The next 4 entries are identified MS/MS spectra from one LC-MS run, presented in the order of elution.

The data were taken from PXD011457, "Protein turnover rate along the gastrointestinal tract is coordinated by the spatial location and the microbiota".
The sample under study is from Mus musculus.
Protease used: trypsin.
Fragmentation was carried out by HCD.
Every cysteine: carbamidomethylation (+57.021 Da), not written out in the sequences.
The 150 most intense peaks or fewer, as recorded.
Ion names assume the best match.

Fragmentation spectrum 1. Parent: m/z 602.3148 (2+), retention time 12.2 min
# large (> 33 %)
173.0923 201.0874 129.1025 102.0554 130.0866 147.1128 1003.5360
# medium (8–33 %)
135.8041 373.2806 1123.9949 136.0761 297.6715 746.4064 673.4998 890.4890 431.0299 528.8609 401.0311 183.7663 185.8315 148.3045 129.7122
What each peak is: 173.0923 (a2) | 201.0874 (b2) | 129.1025 (y1-H2O) | 102.0554 (Imm-E) | 130.0866 (y1-NH3) | 147.1128 (y1) | 1003.5360 (y8) | 373.2806 (y3)
Proposed peptide: AEEESERLLK (0.90)
Modifications: none
Error: +0.6 ppm

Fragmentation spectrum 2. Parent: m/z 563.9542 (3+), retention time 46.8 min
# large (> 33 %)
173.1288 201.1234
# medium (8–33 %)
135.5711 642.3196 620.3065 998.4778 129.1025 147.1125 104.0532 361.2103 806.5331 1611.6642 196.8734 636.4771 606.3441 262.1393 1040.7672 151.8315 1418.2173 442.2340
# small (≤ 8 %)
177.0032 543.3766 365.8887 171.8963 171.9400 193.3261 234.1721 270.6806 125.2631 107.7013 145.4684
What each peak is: 173.1288 (a2) | 201.1234 (b2) | 620.3065 (y6) | 129.1025 (y1-H2O) | 147.1125 (y1) | 104.0532 (Imm-M) | 361.2103 (y3) | 262.1393 (y2)
Proposed peptide: SLDVRQEELGAMVDK (0.90)
Modifications: none
Error: +0.3 ppm

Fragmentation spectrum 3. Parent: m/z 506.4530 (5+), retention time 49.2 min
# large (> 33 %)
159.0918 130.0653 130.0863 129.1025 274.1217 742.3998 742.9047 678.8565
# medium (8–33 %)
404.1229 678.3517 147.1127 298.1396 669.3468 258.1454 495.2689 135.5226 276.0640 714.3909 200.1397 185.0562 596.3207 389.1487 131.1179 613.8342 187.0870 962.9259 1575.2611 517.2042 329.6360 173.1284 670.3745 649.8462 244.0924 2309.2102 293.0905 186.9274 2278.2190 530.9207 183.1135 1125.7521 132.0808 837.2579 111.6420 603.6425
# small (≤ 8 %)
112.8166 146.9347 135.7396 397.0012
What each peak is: 159.0918 (Imm-W) | 130.0653 (y2-NH3^2+) | 130.0863 (y1-NH3) | 129.1025 (y1-H2O) | 274.1217 (b2) | 742.3998 (y13^2+) | 742.9047 (y13^2+ M+1) | 404.1229 (internal-CDQ) | 147.1127 (y1) | 258.1454 (y2-H2O) | 495.2689 (y13^3+) | 389.1487 (b3) | 613.8342 (y10^2+) | 517.2042 (b4) | 670.3745 (y11^2+)
Proposed peptide: ICDQWDNLGSLTHSRREALEK (0.90)
Modifications: only the fixed ones
Error: +1.9 ppm

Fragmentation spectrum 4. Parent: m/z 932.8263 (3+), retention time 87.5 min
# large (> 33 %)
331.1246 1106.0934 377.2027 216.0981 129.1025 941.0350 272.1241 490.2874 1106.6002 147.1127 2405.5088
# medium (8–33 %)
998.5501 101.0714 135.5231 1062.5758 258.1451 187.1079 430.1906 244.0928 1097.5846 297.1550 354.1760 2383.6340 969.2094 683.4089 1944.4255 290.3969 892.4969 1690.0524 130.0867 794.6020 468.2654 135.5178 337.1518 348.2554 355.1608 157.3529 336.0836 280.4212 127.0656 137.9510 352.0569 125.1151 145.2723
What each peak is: 331.1246 (internal-SQD) | 1106.0934 (y20^2+) | 377.2027 (y3) | 216.0981 (internal-SQ) | 129.1025 (y1-H2O) | 941.0350 (y17^2+) | 272.1241 (internal-DGV) | 490.2874 (y4) | 1106.6002 (y20^2+ M+1) | 147.1127 (y1) | 998.5501 (y18^2+) | 101.0714 (Imm-Q) | 1062.5758 (y19^2+) | 258.1451 (y2-H2O) | 187.1079 (b2) | 430.1906 (b4) | 244.0928 (internal-QD) | 1097.5846 (y20-NH3^2+) | 297.1550 (b3-H2O) | 683.4089 (y12^2+) | 130.0867 (y1-NH3)
Proposed peptide: VSQDGVSQDVSETVPRLPGELLITEK (0.90)
Modifications: none
Error: +0.6 ppm